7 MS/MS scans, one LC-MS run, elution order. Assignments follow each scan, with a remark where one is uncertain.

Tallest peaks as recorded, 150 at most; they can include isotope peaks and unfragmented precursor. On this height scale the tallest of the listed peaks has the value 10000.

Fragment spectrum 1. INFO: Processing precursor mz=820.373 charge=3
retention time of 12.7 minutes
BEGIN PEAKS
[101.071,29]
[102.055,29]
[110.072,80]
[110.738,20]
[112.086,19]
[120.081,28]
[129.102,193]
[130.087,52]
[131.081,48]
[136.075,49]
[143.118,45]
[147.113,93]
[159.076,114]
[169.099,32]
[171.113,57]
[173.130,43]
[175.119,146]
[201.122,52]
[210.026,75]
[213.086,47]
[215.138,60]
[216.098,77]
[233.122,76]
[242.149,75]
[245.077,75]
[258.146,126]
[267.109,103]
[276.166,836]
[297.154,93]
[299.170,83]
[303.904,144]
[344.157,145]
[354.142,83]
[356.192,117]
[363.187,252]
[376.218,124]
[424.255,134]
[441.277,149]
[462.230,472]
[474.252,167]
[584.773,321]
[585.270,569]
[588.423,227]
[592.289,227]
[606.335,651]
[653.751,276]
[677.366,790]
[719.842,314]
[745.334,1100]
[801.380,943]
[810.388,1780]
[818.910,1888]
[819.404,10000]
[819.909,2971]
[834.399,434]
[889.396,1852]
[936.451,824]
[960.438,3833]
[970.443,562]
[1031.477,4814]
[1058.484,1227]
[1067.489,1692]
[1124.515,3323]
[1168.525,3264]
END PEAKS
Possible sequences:
#1 TGGQDEGFVEGEKGPSYQTQSEK with an M+1 precursor [90%]
Elemental formula: C103H156N28O42
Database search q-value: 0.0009
Stretches of unproven order: T1-G2, D5-E10, G11-K13, S16-Q18, T19-Q20, S21-E22
Assignments:
m/z 147.11: y1
m/z 363.19: y3
m/z 592.29: y5
m/z 970.44: y8
m/z 1067.49: y9
m/z 1124.52: y10
m/z 719.84: y13++
m/z 159.08: b2
m/z 216.10: b3
m/z 344.16: b4
m/z 129.10: y1-H2O
m/z 130.09: y1-NH3
m/z 258.15: y2-H2O
m/z 131.08: a2
m/z 101.07: immonium Q
m/z 102.06: immonium E
m/z 120.08: immonium F
m/z 136.08: immonium Y

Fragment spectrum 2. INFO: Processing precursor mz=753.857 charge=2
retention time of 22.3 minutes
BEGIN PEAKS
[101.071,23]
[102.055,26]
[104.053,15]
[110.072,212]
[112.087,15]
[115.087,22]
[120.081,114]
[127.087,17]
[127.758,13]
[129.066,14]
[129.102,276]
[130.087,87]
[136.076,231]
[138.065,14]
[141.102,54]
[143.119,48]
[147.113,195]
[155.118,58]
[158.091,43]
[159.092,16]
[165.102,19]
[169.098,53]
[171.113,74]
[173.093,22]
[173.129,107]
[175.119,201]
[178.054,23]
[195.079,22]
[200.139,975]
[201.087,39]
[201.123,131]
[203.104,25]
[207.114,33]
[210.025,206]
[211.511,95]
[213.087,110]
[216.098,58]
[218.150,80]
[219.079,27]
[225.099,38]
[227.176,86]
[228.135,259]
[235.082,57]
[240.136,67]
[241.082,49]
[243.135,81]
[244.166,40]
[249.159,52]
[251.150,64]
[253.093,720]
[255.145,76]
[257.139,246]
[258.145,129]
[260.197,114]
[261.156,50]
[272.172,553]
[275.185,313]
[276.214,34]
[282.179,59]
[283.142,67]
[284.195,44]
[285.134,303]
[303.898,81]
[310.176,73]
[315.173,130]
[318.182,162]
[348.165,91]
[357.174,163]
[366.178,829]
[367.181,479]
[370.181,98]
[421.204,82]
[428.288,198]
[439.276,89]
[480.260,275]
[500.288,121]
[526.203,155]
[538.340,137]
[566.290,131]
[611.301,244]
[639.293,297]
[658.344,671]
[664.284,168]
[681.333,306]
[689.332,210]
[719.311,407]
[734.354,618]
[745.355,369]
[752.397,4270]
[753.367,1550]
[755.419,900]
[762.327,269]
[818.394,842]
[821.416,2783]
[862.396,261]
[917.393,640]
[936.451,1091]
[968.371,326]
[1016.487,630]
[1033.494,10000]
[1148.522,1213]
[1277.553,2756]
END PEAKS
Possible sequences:
#1 NIEDPDYGSLEPR with an M+2 precursor [99%]
Elemental formula: C64H97N17O25
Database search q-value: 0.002
Stretches of unproven order: N1-I2, G8-E11
Assignments:
m/z 175.12: y1
m/z 272.17: y2
m/z 658.34: y6
m/z 821.42: y7
m/z 936.45: y8
m/z 1033.49: y9
m/z 1148.52: y10
m/z 1277.55: y11
m/z 639.29: y11++
m/z 228.14: b2
m/z 357.17: b3
m/z 158.09: y1-NH3
m/z 255.15: y2-NH3
m/z 200.14: a2
m/z 173.13: internal SL-CO
m/z 201.12: internal SL
m/z 213.09: internal DP
m/z 240.14: internal GSL-H2O
m/z 243.14: internal IE
m/z 258.15: internal GSL
m/z 102.06: immonium E
m/z 112.09: immonium R-NH3
m/z 136.08: immonium Y

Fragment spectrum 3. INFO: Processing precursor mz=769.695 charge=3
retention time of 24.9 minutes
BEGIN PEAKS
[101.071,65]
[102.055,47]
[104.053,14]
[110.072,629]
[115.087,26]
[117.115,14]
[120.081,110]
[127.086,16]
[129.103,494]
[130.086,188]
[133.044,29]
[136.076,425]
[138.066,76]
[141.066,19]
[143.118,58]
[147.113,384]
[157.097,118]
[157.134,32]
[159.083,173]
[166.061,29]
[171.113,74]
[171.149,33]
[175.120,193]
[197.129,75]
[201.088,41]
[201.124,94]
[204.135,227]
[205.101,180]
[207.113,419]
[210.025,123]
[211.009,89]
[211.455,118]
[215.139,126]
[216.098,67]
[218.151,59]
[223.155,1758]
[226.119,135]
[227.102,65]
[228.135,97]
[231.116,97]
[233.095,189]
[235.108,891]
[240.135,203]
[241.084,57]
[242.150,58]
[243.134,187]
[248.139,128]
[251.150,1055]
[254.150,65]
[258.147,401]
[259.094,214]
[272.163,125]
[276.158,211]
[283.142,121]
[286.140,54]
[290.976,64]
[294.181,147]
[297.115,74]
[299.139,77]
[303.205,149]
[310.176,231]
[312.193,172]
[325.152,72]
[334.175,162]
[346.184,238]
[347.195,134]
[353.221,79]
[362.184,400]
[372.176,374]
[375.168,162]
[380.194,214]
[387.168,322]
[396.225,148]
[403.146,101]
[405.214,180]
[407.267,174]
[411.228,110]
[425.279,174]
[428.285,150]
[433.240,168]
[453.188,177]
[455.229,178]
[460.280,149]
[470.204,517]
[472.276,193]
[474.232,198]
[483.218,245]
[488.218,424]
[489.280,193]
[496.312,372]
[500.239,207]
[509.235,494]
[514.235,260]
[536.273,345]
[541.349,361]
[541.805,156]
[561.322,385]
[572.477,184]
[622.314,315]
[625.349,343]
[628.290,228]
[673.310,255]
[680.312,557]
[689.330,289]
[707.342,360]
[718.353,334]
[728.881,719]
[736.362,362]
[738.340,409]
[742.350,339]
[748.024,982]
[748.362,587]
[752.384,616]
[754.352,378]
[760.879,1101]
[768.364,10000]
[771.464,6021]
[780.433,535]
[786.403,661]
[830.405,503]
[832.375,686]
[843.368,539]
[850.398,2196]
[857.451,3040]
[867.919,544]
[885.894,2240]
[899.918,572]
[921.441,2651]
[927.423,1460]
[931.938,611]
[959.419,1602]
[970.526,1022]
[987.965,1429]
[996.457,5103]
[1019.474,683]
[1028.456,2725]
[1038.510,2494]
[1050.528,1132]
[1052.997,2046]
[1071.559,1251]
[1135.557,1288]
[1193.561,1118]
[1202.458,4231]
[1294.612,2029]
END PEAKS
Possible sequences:
#1 HIEEINAGETERFEDM(+15.99)LEK with an M+1 precursor [99%]
Elemental formula: C97H152N26O37S
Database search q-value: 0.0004
Stretches of unproven order: H1-I2, A7-R12, F13-D15
Assignments:
m/z 147.11: y1
m/z 276.16: y2
m/z 536.27: y4
m/z 927.42: y7
m/z 1028.46: y17++
m/z 251.15: b2
m/z 380.19: b3
m/z 509.24: b4
m/z 622.31: b5
m/z 736.36: b6
m/z 885.89: b15++
m/z 959.42: b16++
m/z 129.10: y1-H2O
m/z 130.09: y1-NH3
m/z 258.15: y2-H2O
m/z 472.28: y4-CH4SO
m/z 996.46: y17-CH4SO++
m/z 1019.47: y17-H2O++
m/z 362.18: b3-H2O
m/z 718.35: b6-H2O
m/z 223.16: a2
m/z 748.02: precursor-CH4SO+++
m/z 372.18: internal IEE
m/z 102.06: immonium E
m/z 104.05: immonium M
m/z 110.07: immonium H
m/z 120.08: immonium F
m/z 748.36: precursor-CH4SO+++ M+1

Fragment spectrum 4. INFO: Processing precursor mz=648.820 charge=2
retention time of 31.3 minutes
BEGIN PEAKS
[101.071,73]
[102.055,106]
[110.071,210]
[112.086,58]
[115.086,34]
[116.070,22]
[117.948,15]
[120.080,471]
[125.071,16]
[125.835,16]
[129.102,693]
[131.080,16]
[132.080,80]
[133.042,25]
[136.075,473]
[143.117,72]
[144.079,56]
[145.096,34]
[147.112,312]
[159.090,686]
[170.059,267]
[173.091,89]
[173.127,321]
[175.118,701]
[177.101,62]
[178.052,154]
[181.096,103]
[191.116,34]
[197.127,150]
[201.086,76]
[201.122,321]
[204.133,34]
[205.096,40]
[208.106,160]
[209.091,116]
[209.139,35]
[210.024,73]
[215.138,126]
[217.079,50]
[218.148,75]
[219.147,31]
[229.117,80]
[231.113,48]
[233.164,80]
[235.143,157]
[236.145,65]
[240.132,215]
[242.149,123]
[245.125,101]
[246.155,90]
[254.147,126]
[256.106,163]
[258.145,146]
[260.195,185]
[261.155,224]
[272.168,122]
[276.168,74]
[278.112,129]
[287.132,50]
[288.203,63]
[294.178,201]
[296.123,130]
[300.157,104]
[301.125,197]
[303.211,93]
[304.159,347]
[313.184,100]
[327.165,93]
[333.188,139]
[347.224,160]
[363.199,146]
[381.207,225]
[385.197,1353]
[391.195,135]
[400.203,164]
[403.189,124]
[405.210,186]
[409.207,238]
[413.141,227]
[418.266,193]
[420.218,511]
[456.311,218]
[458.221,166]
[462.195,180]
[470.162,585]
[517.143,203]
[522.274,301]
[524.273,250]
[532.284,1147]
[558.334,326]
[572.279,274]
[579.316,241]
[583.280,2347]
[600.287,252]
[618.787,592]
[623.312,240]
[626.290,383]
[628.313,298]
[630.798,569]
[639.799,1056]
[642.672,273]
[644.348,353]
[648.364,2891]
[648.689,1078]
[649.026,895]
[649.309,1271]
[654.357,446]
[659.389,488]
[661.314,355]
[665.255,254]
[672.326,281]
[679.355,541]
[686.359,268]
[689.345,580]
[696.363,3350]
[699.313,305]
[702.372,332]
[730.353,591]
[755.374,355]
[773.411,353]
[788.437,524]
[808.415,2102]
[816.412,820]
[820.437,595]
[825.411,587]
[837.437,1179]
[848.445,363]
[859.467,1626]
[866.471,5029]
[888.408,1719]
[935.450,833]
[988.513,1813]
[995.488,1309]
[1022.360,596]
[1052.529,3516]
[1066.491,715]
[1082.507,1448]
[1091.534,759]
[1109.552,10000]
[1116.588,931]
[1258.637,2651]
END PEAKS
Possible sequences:
#1 WGGEGLLYSASR with an M+1 precursor [99%]
Elemental formula: C58H86N16O18
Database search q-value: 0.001
Stretches of unproven order: G5-L6, A10-S11
Assignments:
m/z 175.12: y1
m/z 333.19: y3
m/z 420.22: y4
m/z 583.28: y5
m/z 696.36: y6
m/z 866.47: y8
m/z 1052.53: y10
m/z 1109.55: y11
m/z 301.13: b3
m/z 245.13: y2-NH3
m/z 403.19: y4-NH3
m/z 1091.53: y11-H2O
m/z 102.06: immonium E
m/z 112.09: immonium R-NH3
m/z 136.08: immonium Y
m/z 159.09: immonium W

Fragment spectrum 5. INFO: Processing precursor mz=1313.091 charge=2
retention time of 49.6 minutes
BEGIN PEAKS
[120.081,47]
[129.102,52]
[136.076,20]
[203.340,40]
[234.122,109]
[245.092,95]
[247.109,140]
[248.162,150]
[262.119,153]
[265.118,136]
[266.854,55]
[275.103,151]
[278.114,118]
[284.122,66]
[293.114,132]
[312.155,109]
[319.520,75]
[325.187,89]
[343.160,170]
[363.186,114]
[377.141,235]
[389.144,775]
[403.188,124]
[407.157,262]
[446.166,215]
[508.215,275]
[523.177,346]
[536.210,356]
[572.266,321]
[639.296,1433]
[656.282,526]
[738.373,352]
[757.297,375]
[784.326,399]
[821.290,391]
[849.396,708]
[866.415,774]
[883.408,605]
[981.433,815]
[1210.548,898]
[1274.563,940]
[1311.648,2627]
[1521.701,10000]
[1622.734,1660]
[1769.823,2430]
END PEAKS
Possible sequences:
#1 EYNFDSVFTPDVTQDQVFEDTK with an M+1 precursor [99%]
Elemental formula: C117H166N26O43
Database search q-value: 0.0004
Stretches of unproven order: E1-Y2, F4-V7, P10-V12, T13-Q14, F18-E19, T21-K22
Assignments:
m/z 248.16: y2
m/z 363.19: y3
m/z 639.30: y5
m/z 738.37: y6
m/z 866.42: y7
m/z 981.43: y8
m/z 1210.55: y10
m/z 1521.70: y13
m/z 1622.73: y14
m/z 1769.82: y15
m/z 293.11: b2
m/z 407.16: b3
m/z 129.10: y1-H2O
m/z 849.40: y7-NH3
m/z 275.10: b2-H2O
m/z 389.14: b3-H2O
m/z 536.21: b4-H2O
m/z 265.12: a2
m/z 234.12: internal NF-CO
m/z 262.12: internal NF
m/z 278.11: internal YN
m/z 312.16: internal PDV
m/z 343.16: internal DQV
m/z 656.28: internal PDVTQD
m/z 120.08: immonium F
m/z 136.08: immonium Y

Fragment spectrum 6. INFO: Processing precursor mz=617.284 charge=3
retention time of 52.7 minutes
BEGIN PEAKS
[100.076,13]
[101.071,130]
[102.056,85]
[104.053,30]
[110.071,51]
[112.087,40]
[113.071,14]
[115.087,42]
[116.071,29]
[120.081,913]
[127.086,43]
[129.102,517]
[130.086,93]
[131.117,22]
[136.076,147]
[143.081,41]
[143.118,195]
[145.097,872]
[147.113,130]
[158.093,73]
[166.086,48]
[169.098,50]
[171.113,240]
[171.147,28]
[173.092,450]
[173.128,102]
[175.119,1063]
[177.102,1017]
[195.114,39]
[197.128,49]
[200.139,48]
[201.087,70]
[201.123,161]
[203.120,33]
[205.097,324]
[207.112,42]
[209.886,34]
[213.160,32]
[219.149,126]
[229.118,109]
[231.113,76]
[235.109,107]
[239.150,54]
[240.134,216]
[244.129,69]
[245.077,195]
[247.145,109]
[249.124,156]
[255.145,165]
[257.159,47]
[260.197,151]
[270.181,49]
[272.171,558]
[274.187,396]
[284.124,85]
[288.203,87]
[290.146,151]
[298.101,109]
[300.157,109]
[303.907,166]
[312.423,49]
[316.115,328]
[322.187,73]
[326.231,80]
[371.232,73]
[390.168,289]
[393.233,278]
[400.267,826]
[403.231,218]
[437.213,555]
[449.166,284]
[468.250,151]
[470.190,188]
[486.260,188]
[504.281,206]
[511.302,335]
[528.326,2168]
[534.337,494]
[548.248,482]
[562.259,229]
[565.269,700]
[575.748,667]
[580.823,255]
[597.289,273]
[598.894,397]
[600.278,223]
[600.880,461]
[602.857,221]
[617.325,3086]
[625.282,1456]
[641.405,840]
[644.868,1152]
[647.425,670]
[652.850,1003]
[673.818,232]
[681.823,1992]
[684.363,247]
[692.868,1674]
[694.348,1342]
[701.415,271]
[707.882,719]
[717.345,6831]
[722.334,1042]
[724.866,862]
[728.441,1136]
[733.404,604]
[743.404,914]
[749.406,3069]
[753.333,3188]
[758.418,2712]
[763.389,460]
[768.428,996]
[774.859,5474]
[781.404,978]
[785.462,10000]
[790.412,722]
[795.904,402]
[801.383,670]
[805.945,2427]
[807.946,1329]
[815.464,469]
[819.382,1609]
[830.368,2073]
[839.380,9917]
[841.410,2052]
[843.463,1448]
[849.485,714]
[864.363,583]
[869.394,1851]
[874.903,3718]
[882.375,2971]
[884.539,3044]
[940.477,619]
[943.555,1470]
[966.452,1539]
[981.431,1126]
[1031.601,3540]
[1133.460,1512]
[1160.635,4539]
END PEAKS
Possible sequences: no reliable match

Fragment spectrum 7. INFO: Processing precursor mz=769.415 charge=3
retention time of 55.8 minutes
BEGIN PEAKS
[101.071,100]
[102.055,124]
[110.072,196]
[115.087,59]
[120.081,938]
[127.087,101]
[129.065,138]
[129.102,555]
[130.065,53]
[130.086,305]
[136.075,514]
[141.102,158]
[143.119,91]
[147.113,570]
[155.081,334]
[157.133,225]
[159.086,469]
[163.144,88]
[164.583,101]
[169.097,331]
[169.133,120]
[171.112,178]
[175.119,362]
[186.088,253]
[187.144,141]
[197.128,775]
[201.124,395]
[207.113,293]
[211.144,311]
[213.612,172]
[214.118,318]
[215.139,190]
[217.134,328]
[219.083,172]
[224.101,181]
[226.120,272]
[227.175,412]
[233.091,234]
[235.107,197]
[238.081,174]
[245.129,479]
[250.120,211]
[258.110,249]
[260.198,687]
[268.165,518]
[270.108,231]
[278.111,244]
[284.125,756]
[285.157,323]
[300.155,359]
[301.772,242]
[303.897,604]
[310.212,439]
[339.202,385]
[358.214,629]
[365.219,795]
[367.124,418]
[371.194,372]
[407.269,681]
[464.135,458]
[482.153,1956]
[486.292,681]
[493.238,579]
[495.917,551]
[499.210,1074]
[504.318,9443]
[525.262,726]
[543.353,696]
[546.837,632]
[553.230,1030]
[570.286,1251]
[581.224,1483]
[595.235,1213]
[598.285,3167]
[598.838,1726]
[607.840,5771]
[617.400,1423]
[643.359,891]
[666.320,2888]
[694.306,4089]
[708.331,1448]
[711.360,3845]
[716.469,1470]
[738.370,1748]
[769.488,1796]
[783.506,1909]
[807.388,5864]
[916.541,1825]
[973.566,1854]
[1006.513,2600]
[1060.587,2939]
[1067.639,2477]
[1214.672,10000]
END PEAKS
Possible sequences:
#1 SC(+47.98)KDVLIITAPGSGAEVIPFLK [55%]
#2 something else [45%]
Assignments:
m/z 147.11: y1
m/z 260.20: y2
m/z 407.27: y3
m/z 504.32: y4
m/z 617.40: y5
m/z 716.47: y6
m/z 916.54: y8
m/z 973.57: y9
m/z 1060.59: y10
m/z 1214.67: y12
m/z 607.84: y12++
m/z 643.36: y13++
m/z 367.12: b3
m/z 482.15: b4
m/z 581.22: b5
m/z 694.31: b6
m/z 807.39: b7
m/z 129.10: y1-H2O
m/z 130.09: y1-NH3
m/z 598.84: y12-H2O++
m/z 464.14: b4-H2O
m/z 553.23: a5
m/z 101.07: internal GA-CO
m/z 127.09: internal PG-CO
m/z 129.07: internal GA
m/z 141.10: internal AP-CO
m/z 155.08: internal PG
m/z 169.10: internal AP
m/z 187.14: internal IT-CO
m/z 197.13: internal IT-H2O
m/z 211.14: internal IP
m/z 215.14: internal IT
m/z 217.13: internal PF-CO
m/z 226.12: internal APG
m/z 227.18: internal LI
m/z 245.13: internal PF
m/z 258.11: internal GAE
m/z 300.16: internal AEV
m/z 310.21: internal VIP
m/z 358.21: internal IPF
m/z 499.21: internal PGSGAE
m/z 102.06: immonium E
m/z 120.08: immonium F

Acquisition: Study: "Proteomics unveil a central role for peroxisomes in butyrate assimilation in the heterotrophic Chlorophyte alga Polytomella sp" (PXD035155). The analysed material came from Polytomella sp. SAG 198.80. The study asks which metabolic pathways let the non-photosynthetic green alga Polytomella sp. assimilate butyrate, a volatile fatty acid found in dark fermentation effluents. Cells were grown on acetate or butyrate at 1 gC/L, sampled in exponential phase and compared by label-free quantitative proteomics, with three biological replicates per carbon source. Conditions of this sample: strain: SAG 198.80; material: cells; medium: HAP medium with acetate (1 gC/L); time: exponential growth phase. The protease used was trypsin. These spectra were measured on Q Exactive HF.